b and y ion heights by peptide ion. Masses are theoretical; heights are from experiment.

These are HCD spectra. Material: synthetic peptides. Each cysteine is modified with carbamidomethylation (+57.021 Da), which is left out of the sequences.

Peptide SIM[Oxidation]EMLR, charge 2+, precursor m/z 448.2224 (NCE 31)
175.119|94 (y1)
201.123|233 (b2)
288.203|47 (y2)
348.159|91 (b3)
348.164|91 (y5^2+)
404.706|26 (y6^2+)
419.243|80 (y3)
548.286|222 (y4)
695.321|999 (y5)

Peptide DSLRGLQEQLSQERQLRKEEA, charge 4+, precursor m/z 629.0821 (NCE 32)
203.066|98 (b2)
321.682|66 (b6^2+)
343.865|30 (y8^3+)
385.711|99 (b7^2+)
450.233|141 (b8^2+)
458.576|35 (y11^3+)
472.251|69 (b4)
496.271|78 (y12^3+)
514.262|70 (b9^2+)
515.294|94 (y8^2+)
529.273|84 (b5)
570.804|24 (b10^2+)
579.815|31 (y9^2+)
642.357|429 (b6)
643.844|102 (y10^2+)
678.349|51 (b12^2+)
687.360|890 (y11^2+)
733.393|85 (y18^3+)
743.902|999 (y12^2+)
765.744|165 (b19^3+)
770.416|293 (b7)
771.087|128 (y19^3+)
800.098|60 (y20^3+)
807.932|542 (y13^2+)
872.453|504 (y14^2+)
899.458|129 (b8)
936.482|59 (y15^2+)
1027.517|80 (b9)

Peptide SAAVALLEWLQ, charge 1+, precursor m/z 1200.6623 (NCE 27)
230.114|80 (b3)
329.182|127 (b4)
400.219|390 (b5)
446.240|36 (y3)
513.303|846 (b6)
626.387|618 (b7)
755.430|999 (b8)
941.509|778 (b9)
1054.593|376 (b10)

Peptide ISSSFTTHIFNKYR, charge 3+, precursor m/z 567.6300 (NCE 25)
175.119|28 (y1)
201.123|228 (b2)
288.155|3 (b3)
338.182|11 (y2)
364.198|3 (y5^2+)
420.740|5 (y6^2+)
466.277|5 (y3)
489.269|19 (y7^2+)
522.256|6 (b5)
539.793|24 (y8^2+)
561.285|16 (b10^2+)
580.320|17 (y4)
590.317|75 (y9^2+)
663.851|102 (y10^2+)
707.367|140 (y11^2+)
724.351|7 (b7)
727.389|47 (y5)
750.883|889 (y12^2+)
763.886|5 (b13^2+)
794.399|999 (y13^2+)
840.473|22 (y6)
861.410|11 (b8)
977.532|24 (y7)
1078.579|9 (y8)
1179.627|7 (y9)

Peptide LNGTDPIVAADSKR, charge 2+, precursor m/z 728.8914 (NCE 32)
175.119|154 (y1)
228.134|173 (b2)
285.156|41 (b3)
390.246|154 (y3)
478.780|202 (y9^2+)
501.230|116 (b5)
576.310|51 (y5)
615.328|205 (y12^2+)
647.347|393 (y6)
672.349|99 (y13^2+)
711.367|105 (b7)
746.416|316 (y7)
859.500|50 (y8)
956.552|999 (y9)
1071.579|215 (y10)
1172.627|32 (y11)
1229.648|178 (y12)

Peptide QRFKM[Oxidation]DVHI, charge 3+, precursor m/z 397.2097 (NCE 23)
132.102|289 (y1)
269.161|134 (y2)
285.167|38 (b2)
315.649|72 (y5^2+)
354.187|59 (b5^2+)
368.229|177 (y3)
379.697|78 (y6^2+)
411.700|195 (b6^2+)
432.235|20 (b3)
453.231|61 (y7^2+)
461.234|70 (b7^2+)
483.256|96 (y4)
529.764|999 (b8^2+)
531.282|61 (y8^2+)
560.330|172 (b4)
630.292|100 (y5)

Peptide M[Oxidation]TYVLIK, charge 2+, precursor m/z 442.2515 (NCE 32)
147.113|999 (y1)
236.678|8 (y4^2+)
249.090|250 (b2)
260.197|752 (y2)
318.210|104 (y5^2+)
368.734|2 (y6^2+)
373.281|814 (y3)
412.154|146 (b3)
472.349|832 (y4)
511.222|101 (b4)
624.306|21 (b5)
635.413|901 (y5)
736.460|165 (y6)

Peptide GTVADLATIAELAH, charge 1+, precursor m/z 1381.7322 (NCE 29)
156.077|302 (y1)
227.114|236 (y2)
340.198|245 (y3)
444.209|152 (b5)
469.241|410 (y4)
540.278|999 (y5)
557.293|296 (b6)
628.330|441 (b7)
653.362|343 (y6)
729.378|465 (b8)
754.409|458 (y7)
825.446|214 (y8)
842.462|398 (b9)
913.499|351 (b10)
938.531|392 (y9)
1042.542|435 (b11)
1053.557|125 (y10)
1124.595|147 (y11)
1155.626|263 (b12)
1226.663|173 (b13)

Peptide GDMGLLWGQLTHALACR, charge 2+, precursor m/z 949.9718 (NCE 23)
175.119|72 (y1)
335.150|97 (y2)
361.118|28 (b4)
406.187|218 (y3)
474.202|187 (b5)
519.271|149 (y4)
587.286|320 (b6)
590.308|218 (y5)
656.833|249 (y11^2+)
713.375|290 (y12^2+)
727.367|221 (y6)
769.917|25 (y13^2+)
773.365|272 (b7)
798.427|79 (y14^2+)
828.414|303 (y7)
830.387|62 (b8)
863.948|999 (y15^2+)
921.461|106 (y16^2+)
958.445|69 (b9)
1069.557|103 (y9)
1071.529|72 (b10)
1126.579|622 (y10)
1172.577|33 (b11)
1309.636|84 (b12)
1312.658|350 (y11)
1425.742|90 (y12)
1493.757|83 (b14)
1564.794|23 (b15)